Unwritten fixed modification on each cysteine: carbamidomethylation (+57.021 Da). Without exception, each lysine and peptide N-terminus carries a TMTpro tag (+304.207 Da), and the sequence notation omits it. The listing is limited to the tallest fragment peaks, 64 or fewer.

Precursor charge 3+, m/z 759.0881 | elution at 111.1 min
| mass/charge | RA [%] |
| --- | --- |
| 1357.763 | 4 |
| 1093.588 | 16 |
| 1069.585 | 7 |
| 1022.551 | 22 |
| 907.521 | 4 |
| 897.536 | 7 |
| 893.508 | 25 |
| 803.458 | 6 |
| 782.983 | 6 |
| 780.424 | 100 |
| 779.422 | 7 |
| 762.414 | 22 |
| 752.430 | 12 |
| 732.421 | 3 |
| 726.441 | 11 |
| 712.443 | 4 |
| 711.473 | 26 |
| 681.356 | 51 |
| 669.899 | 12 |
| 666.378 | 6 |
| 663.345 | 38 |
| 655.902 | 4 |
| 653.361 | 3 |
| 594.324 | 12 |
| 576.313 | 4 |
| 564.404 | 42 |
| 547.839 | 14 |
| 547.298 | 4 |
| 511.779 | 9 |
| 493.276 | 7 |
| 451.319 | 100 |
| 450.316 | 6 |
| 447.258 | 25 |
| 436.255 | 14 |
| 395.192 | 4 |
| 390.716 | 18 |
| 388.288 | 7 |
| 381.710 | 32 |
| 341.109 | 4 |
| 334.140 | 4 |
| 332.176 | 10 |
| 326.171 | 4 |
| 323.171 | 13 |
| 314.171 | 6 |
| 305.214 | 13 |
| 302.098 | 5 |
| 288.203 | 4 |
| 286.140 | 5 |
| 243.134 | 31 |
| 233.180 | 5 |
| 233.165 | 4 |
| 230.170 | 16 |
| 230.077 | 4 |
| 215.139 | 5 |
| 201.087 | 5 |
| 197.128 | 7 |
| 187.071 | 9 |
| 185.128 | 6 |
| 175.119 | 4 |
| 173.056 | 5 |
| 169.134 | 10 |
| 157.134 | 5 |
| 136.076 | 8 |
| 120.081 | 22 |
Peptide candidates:
1) MGTSVLEALGDGEFIK (confidence 0.99)
Calculated monoisotopic mass: 2274.2427 Da | Matched intensity: 70% | Bonds covered: 13 of 15 | Source protein: Phosphoenolpyruvate carboxykinase, cytosolic [GTP] (Pck1, P07379) | Residues: 176-191 | Species: Rattus norvegicus | Observed mass: 2274.242 Da | Order not shown by the fragments: G10-D11, G12-E13
Annotation: {"451.32": "y1", "780.42": "b5", "681.36": "b4", "564.40": "y2", "663.35": "b4-H2O", "243.13": "LE internal", "711.47": "y3", "893.51": "b6", "1022.55": "b7", "120.08": "imm(F)", "762.41": "b5-H2O", "1093.59": "b8", "436.26": "b1", "305.21": "whole tag", "594.32": "b3", "752.43": "a5", "187.07": "GE internal", "897.54": "y5", "1069.59": "y7", "493.28": "b2", "314.17": "LEA internal", "185.13": "AL internal", "215.14": "LE-CO internal", "302.10": "DGE internal", "157.13": "AL-CO internal", "201.09": "EA internal", "286.14": "LGD internal", "173.06": "GD internal", "230.08": "GDG internal", "576.31": "b3-H2O", "334.14": "GEF internal", "653.36": "a4"}

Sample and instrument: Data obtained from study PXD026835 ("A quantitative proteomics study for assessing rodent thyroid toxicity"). Taxon: Rattus norvegicus. Sample conditions: strain: Wistar (RjHan:WI), male; material: liver; fraction: 1. Digestion protease: trypsin. The mass spectrometer used was Q Exactive HF, with HCD as the fragmentation method.